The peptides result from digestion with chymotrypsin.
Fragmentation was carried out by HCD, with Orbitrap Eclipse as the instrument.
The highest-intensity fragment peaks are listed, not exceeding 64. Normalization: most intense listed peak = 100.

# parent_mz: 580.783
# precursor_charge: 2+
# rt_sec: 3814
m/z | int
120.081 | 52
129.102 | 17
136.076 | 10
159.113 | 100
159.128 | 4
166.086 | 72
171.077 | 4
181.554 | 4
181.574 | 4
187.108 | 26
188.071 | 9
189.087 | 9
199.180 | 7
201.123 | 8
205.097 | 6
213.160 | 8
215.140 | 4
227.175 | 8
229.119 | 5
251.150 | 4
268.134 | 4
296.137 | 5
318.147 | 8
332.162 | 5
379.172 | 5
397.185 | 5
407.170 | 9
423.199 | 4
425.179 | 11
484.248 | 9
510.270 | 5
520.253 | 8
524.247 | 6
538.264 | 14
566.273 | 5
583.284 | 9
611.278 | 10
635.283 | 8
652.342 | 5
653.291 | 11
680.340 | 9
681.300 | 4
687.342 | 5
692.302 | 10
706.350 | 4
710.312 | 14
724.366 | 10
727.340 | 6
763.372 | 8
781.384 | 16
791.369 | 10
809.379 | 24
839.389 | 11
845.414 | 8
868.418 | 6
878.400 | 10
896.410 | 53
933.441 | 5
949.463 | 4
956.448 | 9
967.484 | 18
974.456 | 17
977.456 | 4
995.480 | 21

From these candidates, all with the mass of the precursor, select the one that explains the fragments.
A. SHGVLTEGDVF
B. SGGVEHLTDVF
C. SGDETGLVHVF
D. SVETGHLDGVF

Which one? D, SVETGHLDGVF.

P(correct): 0.99
Ion assignments: y1 (166.086); y6 (687.342); y8 (845.414); y9 (974.456); b2 (187.108); b6 (611.278); b7 (724.366); b8 (839.389); b9 (896.410); b10 (995.480); y9-H2O (956.448); b7-H2O (706.350); b9-H2O (878.400); a2 (159.113); a6 (583.284); a9 (868.418); a10 (967.484); internal VE-CO (201.123); internal VE (229.119); internal HL (251.150); internal TGH (296.137); internal GHLD (423.199); internal ETGH (425.179); Imm-F (120.081)